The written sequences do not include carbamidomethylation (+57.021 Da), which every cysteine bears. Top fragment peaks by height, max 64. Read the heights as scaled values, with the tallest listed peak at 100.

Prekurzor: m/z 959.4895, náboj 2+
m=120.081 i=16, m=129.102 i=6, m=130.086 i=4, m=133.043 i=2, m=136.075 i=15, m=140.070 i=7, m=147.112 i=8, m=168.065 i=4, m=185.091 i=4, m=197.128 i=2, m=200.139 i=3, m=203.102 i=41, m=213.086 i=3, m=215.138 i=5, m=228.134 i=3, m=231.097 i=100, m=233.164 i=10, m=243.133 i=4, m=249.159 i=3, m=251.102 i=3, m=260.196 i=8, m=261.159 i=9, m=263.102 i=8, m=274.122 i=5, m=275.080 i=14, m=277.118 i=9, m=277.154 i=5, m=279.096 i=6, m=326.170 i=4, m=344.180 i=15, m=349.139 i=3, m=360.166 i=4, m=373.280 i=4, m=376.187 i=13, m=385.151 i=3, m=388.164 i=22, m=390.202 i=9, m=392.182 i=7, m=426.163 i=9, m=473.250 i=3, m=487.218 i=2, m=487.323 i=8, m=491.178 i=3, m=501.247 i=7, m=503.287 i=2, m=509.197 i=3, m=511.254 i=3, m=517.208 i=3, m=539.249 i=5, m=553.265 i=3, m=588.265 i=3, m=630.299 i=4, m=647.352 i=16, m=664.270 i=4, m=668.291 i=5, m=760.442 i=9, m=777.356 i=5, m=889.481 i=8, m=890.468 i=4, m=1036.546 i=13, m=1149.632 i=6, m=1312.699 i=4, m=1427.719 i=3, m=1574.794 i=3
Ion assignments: {"b2": 231.097, "a2": 203.102, "int(ICN)": 388.164, "imm(F)": 120.081, "y5": 647.352, "imm(Y)": 136.075, "b3": 344.180, "int(CN)": 275.080, "int(IFD)": 376.187, "y8": 1036.546, "int(IF-CO)": 233.164, "y6": 760.442, "int(FDY)": 426.163, "int(FE)": 277.118, "int(IF)": 261.159, "int(EIF)": 390.202, "y2": 260.196, "y4": 487.323, "y7": 889.481, "int(FD)": 263.102, "y1": 147.112, "int(ICNI)": 501.247, "int(DYL)": 392.182, "y9": 1149.632, "y1-H2O": 129.102, "int(DY)": 279.096, "int(IC)": 274.122, "int(EI-CO)": 215.138, "int(IFDY)": 539.249, "int(YL)": 277.154, "y1-NH3": 130.086, "y10": 1312.699, "b3-H2O": 326.170, "int(EI)": 243.133, "y3": 373.280, "int(YL-CO)": 249.159, "y11": 1427.719, "b2-H2O": 213.086, "int(DY-CO)": 251.102, "y12": 1574.794, "int(NI-CO)": 200.139, "int(YLFE)": 553.265, "int(EICN)": 517.208, "int(NI)": 228.134, "b5-H2O": 588.265, "imm(C(cam))": 133.043, "int(LFEI)": 503.287}
Ranking:
- TEIFDYLFEICNILK: high
Modified residues: only the fixed ones | Theoretical neutral mass: 1916.9594 Da | Mass error: +2.6 ppm | Share of listed intensity explained: 88% | Bond coverage: 13 of 14 | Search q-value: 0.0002 | Species: Treponema denticola | Observed mass: 1916.964 Da

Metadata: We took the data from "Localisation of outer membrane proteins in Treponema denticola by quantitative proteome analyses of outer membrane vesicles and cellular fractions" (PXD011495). Source organism: Treponema denticola ATCC 35405. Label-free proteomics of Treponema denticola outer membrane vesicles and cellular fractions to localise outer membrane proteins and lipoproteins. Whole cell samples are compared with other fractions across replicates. Sample details: strain: ATCC 35405. Peptides were generated by digestion with trypsin. Source instrument: Q Exactive.